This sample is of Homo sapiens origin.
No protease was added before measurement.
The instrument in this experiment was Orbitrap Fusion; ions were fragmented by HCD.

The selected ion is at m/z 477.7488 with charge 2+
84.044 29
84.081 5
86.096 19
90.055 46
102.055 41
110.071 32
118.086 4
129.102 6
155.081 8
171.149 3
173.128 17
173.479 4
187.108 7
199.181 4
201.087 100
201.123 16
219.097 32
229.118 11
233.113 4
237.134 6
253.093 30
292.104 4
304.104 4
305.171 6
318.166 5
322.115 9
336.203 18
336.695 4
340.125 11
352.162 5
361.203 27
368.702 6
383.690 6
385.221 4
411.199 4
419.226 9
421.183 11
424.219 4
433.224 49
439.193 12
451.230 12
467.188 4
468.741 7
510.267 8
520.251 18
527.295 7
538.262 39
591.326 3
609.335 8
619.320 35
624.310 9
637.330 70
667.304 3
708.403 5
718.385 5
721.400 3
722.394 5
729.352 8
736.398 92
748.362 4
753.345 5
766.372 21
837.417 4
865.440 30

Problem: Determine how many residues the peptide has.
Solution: The peptide has 9 residues.

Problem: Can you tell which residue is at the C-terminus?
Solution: Alanine [A].

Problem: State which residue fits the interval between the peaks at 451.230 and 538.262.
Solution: Peak-to-peak difference 87.032; matches serine (S), residue mass 87.032.

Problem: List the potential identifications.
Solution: VVHDSVVEA
Estimated probability: 99%

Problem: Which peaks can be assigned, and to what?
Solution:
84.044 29 immonium E-H2O
84.081 5 ?
86.096 19 ?
90.055 46 y1
102.055 41 immonium E
110.071 32 immonium H
118.086 4 ?
129.102 6 ?
155.081 8 ?
171.149 3 a2
173.128 17 ?
173.479 4 ?
187.108 7 int SV
199.181 4 ?
201.087 100 y2-H2O
201.123 16 int VE-CO
219.097 32 y2
229.118 11 int VE
233.113 4 ?
237.134 6 int VH
253.093 30 int HD
292.104 4 ?
304.104 4 ?
305.171 6 ?
318.166 5 y3
322.115 9 int HDS-H2O
336.203 18 b3
336.695 4 ?
340.125 11 int HDS
352.162 5 int VHD
361.203 27 ?
368.702 6 b7++
383.690 6 ?
385.221 4 ?
411.199 4 ?
419.226 9 ?
421.183 11 ?
424.219 4 b8-H2O++
433.224 49 b8++
439.193 12 int VHDS
451.230 12 b4
467.188 4 ?
468.741 7 precursor-H2O++
510.267 8 a5
520.251 18 b5-H2O
527.295 7 ?
538.262 39 b5
591.326 3 ?
609.335 8 a6
619.320 35 b6-H2O
624.310 9 ?
637.330 70 b6
667.304 3 ?
708.403 5 a7
718.385 5 b7-H2O
721.400 3 ?
722.394 5 ?
729.352 8 ?
736.398 92 b7
748.362 4 ?
753.345 5 ?
766.372 21 ?
837.417 4 y8-H2O
865.440 30 b8

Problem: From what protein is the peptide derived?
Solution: Zinc finger X-chromosomal protein (ZFX, P17010), residues 156 to 164.

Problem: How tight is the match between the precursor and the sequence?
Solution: We calculate m/z 477.7482, so the error is +1.3 ppm.

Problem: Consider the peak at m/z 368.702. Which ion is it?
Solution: The identity of the m/z 368.702 peak is b7++: the first 7 residues (VVHDSVV), charge 2+.

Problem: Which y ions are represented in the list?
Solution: y1, y2 and y3.